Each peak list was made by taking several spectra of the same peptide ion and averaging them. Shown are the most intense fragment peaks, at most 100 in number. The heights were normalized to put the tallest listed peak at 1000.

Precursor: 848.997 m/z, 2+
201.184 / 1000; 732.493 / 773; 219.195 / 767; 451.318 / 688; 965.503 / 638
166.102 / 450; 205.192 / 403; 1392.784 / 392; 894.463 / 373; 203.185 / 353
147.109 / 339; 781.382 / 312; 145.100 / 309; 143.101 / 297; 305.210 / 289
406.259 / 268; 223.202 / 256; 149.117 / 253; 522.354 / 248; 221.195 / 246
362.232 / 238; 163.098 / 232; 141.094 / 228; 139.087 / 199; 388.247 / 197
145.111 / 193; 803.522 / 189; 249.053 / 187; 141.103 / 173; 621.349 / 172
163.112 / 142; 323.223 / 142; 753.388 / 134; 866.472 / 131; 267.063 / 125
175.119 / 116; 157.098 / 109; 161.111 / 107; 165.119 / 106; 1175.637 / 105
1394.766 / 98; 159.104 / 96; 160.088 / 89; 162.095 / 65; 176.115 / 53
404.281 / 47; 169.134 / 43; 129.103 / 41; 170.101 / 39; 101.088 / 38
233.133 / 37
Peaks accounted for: 451.318 (y1 +K(+304.21)); 522.354 (y2 +A); 732.493 (y4 +PL); 803.522 (y5 +A); 406.259 (b1 +(+304.21)-T); 621.349 (b3 +TN); 781.382 (b4 +C(+57.02)); 894.463 (b5 +L); 965.503 (b6 +A); 1175.637 (b8 +PL); 753.388 (a4); 866.472 (a5); 305.210 (cleaved tag)
Top candidate: (+304.21)-TTNC(+57.02)LAPLAK(+304.21)
Conf.: very strong, 99%
Modified residues: an iTRAQ 8-plex tag on the N-terminus, carbamidomethylation on C4 and an iTRAQ 8-plex tag on K10
Bond coverage: 7 of 9
From protein: Glyceraldehyde-3-phosphate dehydrogenase A (gapA, P0A9B2)
Protein positions: 151-160

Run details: The origin of the sample is Escherichia coli. The fragmentation method was HCD.